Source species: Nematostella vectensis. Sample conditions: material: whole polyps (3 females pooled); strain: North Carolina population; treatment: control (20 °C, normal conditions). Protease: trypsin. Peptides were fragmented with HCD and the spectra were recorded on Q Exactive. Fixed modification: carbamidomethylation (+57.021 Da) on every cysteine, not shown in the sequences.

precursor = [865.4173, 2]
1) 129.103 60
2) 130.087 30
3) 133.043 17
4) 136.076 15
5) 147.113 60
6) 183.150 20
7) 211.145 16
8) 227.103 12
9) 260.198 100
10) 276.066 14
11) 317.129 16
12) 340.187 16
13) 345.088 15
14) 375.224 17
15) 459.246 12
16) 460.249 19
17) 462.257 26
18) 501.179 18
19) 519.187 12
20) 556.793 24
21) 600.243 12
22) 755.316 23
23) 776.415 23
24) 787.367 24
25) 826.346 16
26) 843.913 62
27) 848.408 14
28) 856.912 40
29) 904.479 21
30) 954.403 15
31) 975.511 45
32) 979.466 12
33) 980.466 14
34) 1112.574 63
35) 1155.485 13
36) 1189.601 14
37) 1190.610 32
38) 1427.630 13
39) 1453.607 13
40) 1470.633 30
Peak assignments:
m/z 260.198: y2
m/z 1112.574: y10
m/z 147.113: y1
m/z 129.103: a1
m/z 975.511: y9
m/z 856.912: precursor-17^2
m/z 1470.633: b13
m/z 130.087: y1-17
m/z 462.257: y4
m/z 556.793: y10^2
m/z 787.367: y14^2
m/z 755.316: b6
m/z 776.415: y7
m/z 904.479: y8
m/z 501.179: b4-18
m/z 133.043: C(cam) immonium
m/z 375.224: y3
m/z 317.129: b2
m/z 826.346: b7
m/z 954.403: b8
m/z 276.066: internal CD
m/z 1155.485: b10
m/z 1453.607: b13-17
m/z 600.243: b5-18
m/z 519.187: b4
Call: [Carbamyl]-LCDSVHAQSNLSDIK
Confidence: very likely
PTMs: carbamylation on the N-terminus; Chemical formula: C70H116N22O27S; Error: +5.7 ppm; Intensity explained: 72%; Cleavages seen: 12 of 14; Protein: Uncharacterized protein (NEMVEDRAFT_v1g210724, A7SDT8); Species: Nematostella vectensis; Residues whose order the peaks leave open: D3-S4, S9-N10